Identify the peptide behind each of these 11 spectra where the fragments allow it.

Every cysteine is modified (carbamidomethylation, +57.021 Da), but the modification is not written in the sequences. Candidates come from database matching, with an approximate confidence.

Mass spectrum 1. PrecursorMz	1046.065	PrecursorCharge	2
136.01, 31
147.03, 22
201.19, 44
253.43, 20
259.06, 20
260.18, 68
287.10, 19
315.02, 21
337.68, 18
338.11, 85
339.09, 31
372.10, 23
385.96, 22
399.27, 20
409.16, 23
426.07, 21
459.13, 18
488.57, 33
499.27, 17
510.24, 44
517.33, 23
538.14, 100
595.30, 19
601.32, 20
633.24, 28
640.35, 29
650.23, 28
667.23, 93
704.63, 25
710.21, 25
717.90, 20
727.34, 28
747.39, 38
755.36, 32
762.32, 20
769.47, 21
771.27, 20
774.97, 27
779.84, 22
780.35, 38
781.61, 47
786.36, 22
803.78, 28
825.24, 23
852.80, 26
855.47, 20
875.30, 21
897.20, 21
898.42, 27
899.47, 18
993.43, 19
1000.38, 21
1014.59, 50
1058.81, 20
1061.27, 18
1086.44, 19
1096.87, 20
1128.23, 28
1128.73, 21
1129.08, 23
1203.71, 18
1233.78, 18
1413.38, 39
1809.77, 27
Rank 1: (pyro)-QPEAEEIIAILDQGIIDIK, 99%
Backbone bonds with an ion: 10 of 18 | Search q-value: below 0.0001 | Protein: peptidylprolyl isomerase (Tery_1312, Q116D7) | Measured neutral mass: 2090.115 Da | Stretches of unproven order: Q1-E3, I8-I10, L11-D12, Q13-G14, I15-D17
Fragment annotation:
147.03 y1
260.18 y2
601.32 y5
786.36 y7
1014.59 y9
338.11 b3
409.16 b4
538.14 b5
667.23 b6
780.35 b7
640.35 y6-H2O
769.47 y7-NH3
650.23 b6-NH3
762.32 b7-H2O
875.30 b8-H2O
510.24 a5

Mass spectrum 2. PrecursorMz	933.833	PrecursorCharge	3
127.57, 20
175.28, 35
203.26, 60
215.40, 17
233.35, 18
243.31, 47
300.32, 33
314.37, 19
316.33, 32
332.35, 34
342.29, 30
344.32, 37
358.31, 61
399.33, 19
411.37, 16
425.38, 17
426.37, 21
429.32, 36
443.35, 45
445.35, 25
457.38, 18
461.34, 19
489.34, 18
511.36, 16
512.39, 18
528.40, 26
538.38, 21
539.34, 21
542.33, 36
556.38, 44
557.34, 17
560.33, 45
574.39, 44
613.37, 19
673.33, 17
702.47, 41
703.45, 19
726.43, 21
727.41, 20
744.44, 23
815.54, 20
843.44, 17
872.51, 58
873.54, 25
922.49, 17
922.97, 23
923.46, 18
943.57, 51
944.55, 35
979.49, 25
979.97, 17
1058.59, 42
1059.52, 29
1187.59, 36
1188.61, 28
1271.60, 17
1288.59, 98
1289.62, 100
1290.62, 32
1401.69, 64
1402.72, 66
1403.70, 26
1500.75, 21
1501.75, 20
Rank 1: AMLEDIAVLTGGQVITEDAGLKLENAK, 99%
Backbone bonds with an ion: 20 of 26 | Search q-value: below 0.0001 | Protein: Chaperonin GroEL 2 (groEL2, Q10WQ4) | Measured neutral mass: 2798.477 Da | Stretches of unproven order: A1-M2, T10-Q13, N25-K27
Fragment annotation:
332.35 y3
461.34 y4
574.39 y5
702.47 y6
815.54 y7
872.51 y8
943.57 y9
1058.59 y10
1187.59 y11
1288.59 y12
1401.69 y13
1500.75 y14
922.97 y18++
979.49 y19++
203.26 b2
316.33 b3
445.35 b4
560.33 b5
673.33 b6
744.44 b7
542.33 b5-H2O
726.43 b7-H2O
175.28 a2
843.44 b8 or y16++
703.45 y6 13C
873.54 y8 13C
944.55 y9 13C
1059.52 y10 13C
1188.61 y11 13C
1289.62 y12 13C
1402.72 y13 13C
1501.75 y14 13C

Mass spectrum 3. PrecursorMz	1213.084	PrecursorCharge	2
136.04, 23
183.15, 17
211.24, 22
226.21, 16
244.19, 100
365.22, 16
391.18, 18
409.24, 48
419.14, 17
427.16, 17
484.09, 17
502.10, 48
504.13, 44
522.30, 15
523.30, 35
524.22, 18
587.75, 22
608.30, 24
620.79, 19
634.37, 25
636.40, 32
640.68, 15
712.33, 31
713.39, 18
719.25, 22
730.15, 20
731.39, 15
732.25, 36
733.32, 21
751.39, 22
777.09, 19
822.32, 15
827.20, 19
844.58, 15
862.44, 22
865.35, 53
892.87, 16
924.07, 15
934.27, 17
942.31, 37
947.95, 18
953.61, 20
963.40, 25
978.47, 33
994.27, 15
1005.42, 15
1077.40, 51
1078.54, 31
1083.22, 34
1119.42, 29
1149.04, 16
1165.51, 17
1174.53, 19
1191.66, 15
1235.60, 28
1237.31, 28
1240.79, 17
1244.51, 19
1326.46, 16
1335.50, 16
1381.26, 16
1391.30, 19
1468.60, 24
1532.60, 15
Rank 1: IPPTINLDNPDPECDLDYVPK, 90%
Backbone bonds with an ion: 7 of 20 | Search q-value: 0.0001 | Protein: 3-oxoacyl-[acyl-carrier-protein] synthase 2 (Tery_0451, Q119B4) | Measured neutral mass: 2424.153 Da | Stretches of unproven order: I1-P2, P3-T4, L7-N9, P10-D11, P12-V19, P20-K21
Fragment annotation:
244.19 y2
1235.60 y10
211.24 b2
409.24 b4
522.30 b5
636.40 b6
978.47 b9
226.21 y2-H2O
391.18 b4-H2O
183.15 a2
136.04 immonium Y

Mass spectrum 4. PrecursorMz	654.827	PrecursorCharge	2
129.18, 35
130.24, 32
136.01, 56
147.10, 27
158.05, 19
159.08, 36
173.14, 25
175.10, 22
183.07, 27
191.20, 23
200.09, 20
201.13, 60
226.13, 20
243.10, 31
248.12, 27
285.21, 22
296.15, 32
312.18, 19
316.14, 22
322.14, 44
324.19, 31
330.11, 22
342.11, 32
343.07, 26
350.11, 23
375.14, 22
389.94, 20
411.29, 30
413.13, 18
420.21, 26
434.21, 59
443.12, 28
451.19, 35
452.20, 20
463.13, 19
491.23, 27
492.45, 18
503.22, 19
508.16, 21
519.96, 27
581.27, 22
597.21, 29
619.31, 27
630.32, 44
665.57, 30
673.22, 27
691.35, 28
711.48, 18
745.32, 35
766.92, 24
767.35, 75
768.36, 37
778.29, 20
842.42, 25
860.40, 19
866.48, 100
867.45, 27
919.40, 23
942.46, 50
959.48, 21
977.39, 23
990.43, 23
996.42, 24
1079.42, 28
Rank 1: YWTLDPIDGTK, 99%
Backbone bonds with an ion: 7 of 10 | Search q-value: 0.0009 | Protein: 3'(2'),5'-bisphosphate nucleotidase (Tery_1792, Q114M3) | Measured neutral mass: 1307.639 Da | Stretches of unproven order: Y1-W2, P6-I7, D8-G9
Fragment annotation:
147.10 y1
248.12 y2
420.21 y4
630.32 y6
745.32 y7
959.48 y9
350.11 b2
451.19 b3
129.18 y1-H2O
322.14 a2
159.08 immonium W

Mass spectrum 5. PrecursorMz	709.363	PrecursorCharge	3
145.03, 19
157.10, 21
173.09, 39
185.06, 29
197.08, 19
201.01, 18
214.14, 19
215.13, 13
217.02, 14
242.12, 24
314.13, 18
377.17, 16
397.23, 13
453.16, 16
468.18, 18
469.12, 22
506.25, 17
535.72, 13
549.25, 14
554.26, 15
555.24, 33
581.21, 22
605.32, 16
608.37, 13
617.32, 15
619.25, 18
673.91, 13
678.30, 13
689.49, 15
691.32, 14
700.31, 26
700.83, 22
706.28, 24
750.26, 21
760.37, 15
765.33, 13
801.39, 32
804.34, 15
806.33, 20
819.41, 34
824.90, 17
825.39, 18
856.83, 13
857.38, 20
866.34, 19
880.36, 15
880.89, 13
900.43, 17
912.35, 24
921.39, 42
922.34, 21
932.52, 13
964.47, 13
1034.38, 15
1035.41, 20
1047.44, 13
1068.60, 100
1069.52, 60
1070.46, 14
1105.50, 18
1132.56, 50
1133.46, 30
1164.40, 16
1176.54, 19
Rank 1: TAIQLNDTHPAVAIVEM(ox)MR, 50% or TAIQLNDTHPAVAIVEMM(ox)R, 40%
The peaks do not settle the modification site.
Protein: Alpha-1,4 glucan phosphorylase (Tery_3694, Q10YB9) | Measured neutral mass: 2125.067 Da
Fragment annotation for the first candidate:
453.16 y3
964.47 y8
1035.41 y9
1132.56 y10
856.83 y15++
921.39 y16++
173.09 b2
857.38 b8
157.10 y1-H2O
397.23 b4-NH3
145.03 a2
1133.46 y10 13C

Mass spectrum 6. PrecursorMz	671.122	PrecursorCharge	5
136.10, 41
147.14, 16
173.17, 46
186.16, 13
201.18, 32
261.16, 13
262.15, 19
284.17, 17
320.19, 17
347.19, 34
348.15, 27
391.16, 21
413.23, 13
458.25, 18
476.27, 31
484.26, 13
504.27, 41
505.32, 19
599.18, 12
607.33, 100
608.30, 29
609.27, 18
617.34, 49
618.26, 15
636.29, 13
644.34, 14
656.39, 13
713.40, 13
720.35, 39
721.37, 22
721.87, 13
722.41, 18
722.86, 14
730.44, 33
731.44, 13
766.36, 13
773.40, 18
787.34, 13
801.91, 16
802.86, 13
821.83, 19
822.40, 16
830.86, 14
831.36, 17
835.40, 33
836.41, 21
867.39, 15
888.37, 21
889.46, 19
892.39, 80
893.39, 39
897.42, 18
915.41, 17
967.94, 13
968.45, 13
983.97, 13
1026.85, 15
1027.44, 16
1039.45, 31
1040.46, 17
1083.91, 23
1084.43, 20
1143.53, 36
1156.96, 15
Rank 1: LSTAIARPETQVHTHMCYSEFGDIMESIK, 90%
Backbone bonds with an ion: 12 of 28 | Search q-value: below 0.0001 | Protein: 5-methyltetrahydropteroyltriglutamate--homocysteine methyltransferase (metE, Q117R7) | Measured neutral mass: 3350.574 Da | Stretches of unproven order: L1-S2, T3-R7, P8-H15, M16-C17, Y18-E20, S27-I28
Fragment annotation:
147.14 y1
347.19 y3
476.27 y4
607.33 y5
720.35 y6
835.40 y7
892.39 y8
1039.45 y9
201.18 b2
713.40 b7
821.83 b15++
967.94 b17++
284.17 b3-H2O
173.17 a2
458.25 y4-H2O or a5
1156.96 b20++ or y19++
136.10 immonium Y
608.30 y5 13C
721.37 y6 13C
836.41 y7 13C
893.39 y8 13C

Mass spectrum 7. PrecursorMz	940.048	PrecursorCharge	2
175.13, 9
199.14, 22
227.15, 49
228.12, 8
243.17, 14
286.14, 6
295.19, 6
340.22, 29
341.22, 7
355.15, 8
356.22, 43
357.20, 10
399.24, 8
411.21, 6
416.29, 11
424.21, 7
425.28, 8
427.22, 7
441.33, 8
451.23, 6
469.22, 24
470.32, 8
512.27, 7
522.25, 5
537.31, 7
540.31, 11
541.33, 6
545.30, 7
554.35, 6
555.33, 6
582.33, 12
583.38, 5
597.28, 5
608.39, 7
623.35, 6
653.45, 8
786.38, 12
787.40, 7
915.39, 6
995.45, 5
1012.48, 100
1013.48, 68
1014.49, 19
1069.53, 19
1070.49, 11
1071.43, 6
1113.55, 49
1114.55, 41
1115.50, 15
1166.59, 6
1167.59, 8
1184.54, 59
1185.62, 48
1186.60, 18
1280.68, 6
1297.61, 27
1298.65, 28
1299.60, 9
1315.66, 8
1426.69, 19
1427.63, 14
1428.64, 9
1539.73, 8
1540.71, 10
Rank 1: LLILELATPEQLEQIR, 99%
Backbone bonds with an ion: 12 of 15 | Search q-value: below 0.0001 | Protein: Phosphoribosylaminoimidazole-succinocarboxamide synthase (purC, Q10VV0) | Measured neutral mass: 1878.081 Da | Stretches of unproven order: Q11-L12, Q14-I15
Fragment annotation:
175.13 y1
416.29 y3
545.30 y4
786.38 y6
915.39 y7
1012.48 y8
1113.55 y9
1184.54 y10
1297.61 y11
1426.69 y12
1539.73 y13
227.15 b2
340.22 b3
582.33 b5
399.24 y3-NH3
995.45 y8-NH3
1166.59 y10-H2O
1167.59 y10-NH3
1280.68 y11-NH3
199.14 a2
425.28 a4
554.35 a5
583.38 b5 13C
787.40 y6 13C
1013.48 y8 13C
1114.55 y9 13C
1185.62 y10 13C
1427.63 y12 13C

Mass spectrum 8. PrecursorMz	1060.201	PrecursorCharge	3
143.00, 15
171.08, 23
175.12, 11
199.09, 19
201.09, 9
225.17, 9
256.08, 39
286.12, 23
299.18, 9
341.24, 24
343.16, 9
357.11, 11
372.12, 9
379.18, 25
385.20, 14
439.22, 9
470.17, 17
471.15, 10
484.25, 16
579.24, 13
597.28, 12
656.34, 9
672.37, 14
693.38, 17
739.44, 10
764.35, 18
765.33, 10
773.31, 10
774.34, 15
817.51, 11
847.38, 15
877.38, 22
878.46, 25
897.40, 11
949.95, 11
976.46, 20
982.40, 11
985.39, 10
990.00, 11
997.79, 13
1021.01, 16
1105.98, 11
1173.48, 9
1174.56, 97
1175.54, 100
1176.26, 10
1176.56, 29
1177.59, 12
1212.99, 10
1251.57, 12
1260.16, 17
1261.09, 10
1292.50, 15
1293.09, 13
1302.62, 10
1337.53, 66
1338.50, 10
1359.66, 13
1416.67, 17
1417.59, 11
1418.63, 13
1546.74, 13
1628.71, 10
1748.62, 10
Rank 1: VVGIDLGTTNSCVAVM(ox)EGGKPTVIANAEGFR, 99%
Backbone bonds with an ion: 18 of 30 | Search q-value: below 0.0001 | Protein: Chaperone protein DnaK (dnaK, Q116E2) | Measured neutral mass: 3177.581 Da | Stretches of unproven order: I4-D5, G7-T8, T9-V15, P21-T22, A27-E28, G29-F30
Fragment annotation:
175.12 y1
379.18 y3
579.24 y5
693.38 y6
764.35 y7
877.38 y8
439.22 y8++
976.46 y9
1174.56 y11
1302.62 y12
1359.66 y13
1416.67 y14
773.31 y15++
847.38 y16++
1212.99 y23++
199.09 b2
256.08 b3
484.25 b5
597.28 b6
299.18 b6++
817.51 b16++
171.08 a2
341.24 a4
765.33 y7 13C
1417.59 y14 13C

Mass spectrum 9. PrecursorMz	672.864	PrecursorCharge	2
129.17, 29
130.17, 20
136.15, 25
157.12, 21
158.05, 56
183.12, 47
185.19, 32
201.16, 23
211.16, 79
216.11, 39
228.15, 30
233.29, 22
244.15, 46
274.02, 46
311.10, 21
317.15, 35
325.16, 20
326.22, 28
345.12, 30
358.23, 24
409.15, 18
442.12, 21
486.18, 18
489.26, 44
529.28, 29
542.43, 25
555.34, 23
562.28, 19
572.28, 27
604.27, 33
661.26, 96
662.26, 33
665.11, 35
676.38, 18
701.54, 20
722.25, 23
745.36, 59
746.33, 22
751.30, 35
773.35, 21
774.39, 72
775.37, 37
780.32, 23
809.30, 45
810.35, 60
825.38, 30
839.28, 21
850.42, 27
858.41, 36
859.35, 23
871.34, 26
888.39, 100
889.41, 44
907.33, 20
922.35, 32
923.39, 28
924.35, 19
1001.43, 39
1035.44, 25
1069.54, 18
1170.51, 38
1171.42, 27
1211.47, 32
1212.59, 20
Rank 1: LVPLLSGGGQEM(ox)K, 90%
Backbone bonds with an ion: 5 of 12 | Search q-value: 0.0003 | Protein: cysteine desulfurase (Tery_1872, Q114E6) | Measured neutral mass: 1343.713 Da | Stretches of unproven order: L1-P3, G8-K13
Fragment annotation:
665.11 y6
722.25 y7
809.30 y8
922.35 y9
1035.44 y10
185.19 a2

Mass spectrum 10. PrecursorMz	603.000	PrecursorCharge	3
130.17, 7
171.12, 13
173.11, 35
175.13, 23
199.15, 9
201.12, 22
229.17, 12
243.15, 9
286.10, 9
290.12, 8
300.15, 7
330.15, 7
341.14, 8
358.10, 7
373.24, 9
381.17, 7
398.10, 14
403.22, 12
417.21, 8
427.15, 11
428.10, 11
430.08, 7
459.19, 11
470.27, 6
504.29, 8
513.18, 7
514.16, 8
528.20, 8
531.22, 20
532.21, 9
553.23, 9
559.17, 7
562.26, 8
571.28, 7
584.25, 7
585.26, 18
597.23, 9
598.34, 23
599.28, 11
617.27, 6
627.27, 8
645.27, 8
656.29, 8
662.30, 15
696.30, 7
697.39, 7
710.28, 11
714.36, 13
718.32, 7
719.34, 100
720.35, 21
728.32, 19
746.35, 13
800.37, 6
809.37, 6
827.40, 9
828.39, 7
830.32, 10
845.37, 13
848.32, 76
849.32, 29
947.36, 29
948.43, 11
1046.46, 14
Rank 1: GDLGVELPAEEVPLLQK, 90%
Backbone bonds with an ion: 8 of 16 | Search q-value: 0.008 | Protein: Pyruvate kinase (Tery_2926, Q110I2) | Measured neutral mass: 1805.978 Da | Stretches of unproven order: G1-D2, G4-E6, P8-A9, P13-L14, L15-K17
Fragment annotation:
598.34 y5
697.39 y6
562.26 y10++
173.11 b2
286.10 b3
571.28 b6
427.15 b9++
710.28 b14++
130.17 y1-NH3
553.23 b6-H2O or y10-H2O++
597.23 p-H2O+++
599.28 y5 13C

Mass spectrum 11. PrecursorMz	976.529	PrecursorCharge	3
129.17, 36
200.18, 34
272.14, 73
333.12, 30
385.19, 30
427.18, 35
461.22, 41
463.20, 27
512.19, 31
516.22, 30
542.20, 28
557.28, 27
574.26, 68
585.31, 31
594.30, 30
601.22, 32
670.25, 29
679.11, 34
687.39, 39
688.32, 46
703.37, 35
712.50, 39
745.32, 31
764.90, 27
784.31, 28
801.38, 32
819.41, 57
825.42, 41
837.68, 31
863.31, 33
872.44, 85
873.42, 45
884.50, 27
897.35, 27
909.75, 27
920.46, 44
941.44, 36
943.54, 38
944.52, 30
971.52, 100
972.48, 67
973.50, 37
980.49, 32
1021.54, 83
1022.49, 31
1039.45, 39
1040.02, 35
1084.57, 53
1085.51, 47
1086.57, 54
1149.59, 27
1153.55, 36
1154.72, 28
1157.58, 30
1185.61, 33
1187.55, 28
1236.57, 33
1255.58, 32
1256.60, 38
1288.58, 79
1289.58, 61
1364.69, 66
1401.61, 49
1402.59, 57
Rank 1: KAMLEDIAVLTGGQVITEDAGLKLENAK, 90%
Backbone bonds with an ion: 12 of 27 | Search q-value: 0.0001 | Protein: Chaperonin GroEL 2 (groEL2, Q10WQ4) | Measured neutral mass: 2926.565 Da | Stretches of unproven order: K1-A2, M3-D6, A8-V9, G12-V15, E18-D19, A20-K23, E25-K28
Fragment annotation:
461.22 y4
574.26 y5
943.54 y9
1187.55 y11
594.30 y11++
1288.58 y12
1401.61 y13
1364.69 y26++
688.32 b6
801.38 b7
971.52 b9
1084.57 b10
1185.61 b11
557.28 y5-NH3
670.25 b6-H2O
784.31 b7-NH3
1157.58 a11
200.18 b2 or y2-H2O
872.44 b8 or y8
972.48 b9 13C
1289.58 y12 13C

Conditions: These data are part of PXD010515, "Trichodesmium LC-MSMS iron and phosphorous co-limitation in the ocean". Species of origin: Trichodesmium erythraeum IMS101. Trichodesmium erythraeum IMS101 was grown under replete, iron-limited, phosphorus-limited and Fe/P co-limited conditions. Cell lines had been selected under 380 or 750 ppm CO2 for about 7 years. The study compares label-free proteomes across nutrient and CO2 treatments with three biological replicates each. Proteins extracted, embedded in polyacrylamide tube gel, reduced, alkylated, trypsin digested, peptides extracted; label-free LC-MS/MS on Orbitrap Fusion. The peptides result from digestion with trypsin. Tandem mass spectra were obtained on Orbitrap Fusion. Fragment masses are of low resolution, good to about 0.5 m/z.